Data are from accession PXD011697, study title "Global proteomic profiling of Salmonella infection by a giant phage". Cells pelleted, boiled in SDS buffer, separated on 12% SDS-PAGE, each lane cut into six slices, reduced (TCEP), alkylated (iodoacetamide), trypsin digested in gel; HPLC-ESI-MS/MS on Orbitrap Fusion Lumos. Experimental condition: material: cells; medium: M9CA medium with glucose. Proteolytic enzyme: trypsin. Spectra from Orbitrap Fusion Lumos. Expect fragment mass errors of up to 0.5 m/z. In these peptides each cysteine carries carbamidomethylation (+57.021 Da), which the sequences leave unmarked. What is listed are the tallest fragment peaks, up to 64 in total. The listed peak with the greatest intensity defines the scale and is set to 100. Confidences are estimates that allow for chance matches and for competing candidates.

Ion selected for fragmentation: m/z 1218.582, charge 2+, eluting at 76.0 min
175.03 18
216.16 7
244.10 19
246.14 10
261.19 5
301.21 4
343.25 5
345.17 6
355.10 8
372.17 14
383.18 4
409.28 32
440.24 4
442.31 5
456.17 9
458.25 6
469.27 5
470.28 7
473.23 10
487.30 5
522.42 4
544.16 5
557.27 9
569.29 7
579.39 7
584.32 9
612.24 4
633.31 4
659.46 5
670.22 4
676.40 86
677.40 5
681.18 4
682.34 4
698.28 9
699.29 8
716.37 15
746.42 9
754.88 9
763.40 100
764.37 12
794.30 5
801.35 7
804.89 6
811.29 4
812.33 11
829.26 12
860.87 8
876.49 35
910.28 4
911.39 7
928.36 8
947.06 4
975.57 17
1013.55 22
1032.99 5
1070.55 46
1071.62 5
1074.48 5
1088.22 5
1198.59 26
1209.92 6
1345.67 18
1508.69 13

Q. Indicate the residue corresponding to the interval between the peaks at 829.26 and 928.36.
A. With a residue mass of 99.07, valine (V) matches the gap of 99.10.

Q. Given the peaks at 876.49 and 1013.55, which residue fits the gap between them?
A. The gap equals 137.06 and corresponds to histidine (H), which has a residue mass of 137.06.

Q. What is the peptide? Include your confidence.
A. NEQDGGDLVYFQGHISPGIYAR
Certainty: high, 99%
Could also be: none close

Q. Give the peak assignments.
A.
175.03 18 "y1"
216.16 7 "a2"
244.10 19 "b2"
246.14 10 "y2"
261.19 5 "unassigned"
301.21 4 "unassigned"
343.25 5 "unassigned"
345.17 6 "unassigned"
355.10 8 "b3-NH3"
372.17 14 "b3"
383.18 4 "unassigned"
409.28 32 "y3"
440.24 4 "unassigned"
442.31 5 "unassigned"
456.17 9 "unassigned"
458.25 6 "unassigned"
469.27 5 "b4-H2O"
470.28 7 "b4-NH3"
473.23 10 "unassigned"
487.30 5 "b4"
522.42 4 "y4"
544.16 5 "b5"
557.27 9 "unassigned"
569.29 7 "unassigned"
579.39 7 "y5"
584.32 9 "b6-NH3"
612.24 4 "unassigned"
633.31 4 "unassigned"
659.46 5 "y6-NH3"
670.22 4 "unassigned"
676.40 86 "y6"
677.40 5 "y6 isotope"
681.18 4 "unassigned"
682.34 4 "unassigned"
698.28 9 "b7-H2O"
699.29 8 "unassigned"
716.37 15 "b7"
746.42 9 "y7-NH3"
754.88 9 "y13++"
763.40 100 "y7"
764.37 12 "y7 isotope"
794.30 5 "unassigned"
801.35 7 "a8"
804.89 6 "unassigned"
811.29 4 "b8-H2O"
812.33 11 "b8-NH3"
829.26 12 "b8"
860.87 8 "y15++"
876.49 35 "y8"
910.28 4 "b9-H2O"
911.39 7 "b9-NH3"
928.36 8 "b9"
947.06 4 "y17++"
975.57 17 "y18++"
1013.55 22 "y9"
1032.99 5 "y19++"
1070.55 46 "y10"
1071.62 5 "y10 isotope"
1074.48 5 "b10-NH3"
1088.22 5 "unassigned"
1198.59 26 "y11"
1209.92 6 "unassigned"
1345.67 18 "y12"
1508.69 13 "y13"